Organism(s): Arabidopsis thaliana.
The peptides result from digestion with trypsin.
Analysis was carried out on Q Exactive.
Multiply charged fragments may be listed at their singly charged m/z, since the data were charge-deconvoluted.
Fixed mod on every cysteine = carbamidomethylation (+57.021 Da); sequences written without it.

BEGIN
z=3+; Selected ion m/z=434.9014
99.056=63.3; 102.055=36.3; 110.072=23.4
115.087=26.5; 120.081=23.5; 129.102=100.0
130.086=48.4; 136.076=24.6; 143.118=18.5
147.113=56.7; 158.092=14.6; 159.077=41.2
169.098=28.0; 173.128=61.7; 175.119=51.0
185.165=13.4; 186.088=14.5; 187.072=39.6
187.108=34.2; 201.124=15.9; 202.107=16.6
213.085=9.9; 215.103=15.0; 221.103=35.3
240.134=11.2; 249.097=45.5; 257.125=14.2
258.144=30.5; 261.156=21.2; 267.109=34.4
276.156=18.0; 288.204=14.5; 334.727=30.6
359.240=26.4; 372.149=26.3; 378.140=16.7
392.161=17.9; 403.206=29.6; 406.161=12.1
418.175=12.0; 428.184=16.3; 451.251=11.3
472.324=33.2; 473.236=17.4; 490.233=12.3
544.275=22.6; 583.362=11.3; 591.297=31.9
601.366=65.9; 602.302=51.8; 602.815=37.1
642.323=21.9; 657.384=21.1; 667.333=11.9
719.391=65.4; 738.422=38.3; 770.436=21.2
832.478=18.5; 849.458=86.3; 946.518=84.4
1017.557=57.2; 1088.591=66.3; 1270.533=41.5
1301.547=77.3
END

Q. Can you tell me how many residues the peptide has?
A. Its length is 12 residues.

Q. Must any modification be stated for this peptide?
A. Negative.

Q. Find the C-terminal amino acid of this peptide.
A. That is lysine (K).

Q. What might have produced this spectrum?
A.
1. VDAANIKESVEK (0.99)

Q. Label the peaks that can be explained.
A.
102.055: immonium E
129.102: y(1)-H2O
130.086: y(1)-NH3
147.113: y(1)
187.108: a(2)
215.103: b(2)
257.125: int AAN
258.144: a(3)
276.156: y(2)
372.149: int DAAN
591.297: y(5)
719.391: y(6)
832.478: y(7)
946.518: y(8)
1017.557: y(9)
1088.591: y(10)

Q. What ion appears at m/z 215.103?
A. The ion observed at m/z 215.103 is b(2). It represents the first 2 residues (VD), charge 1+.

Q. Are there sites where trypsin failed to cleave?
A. 1 missed, following K7.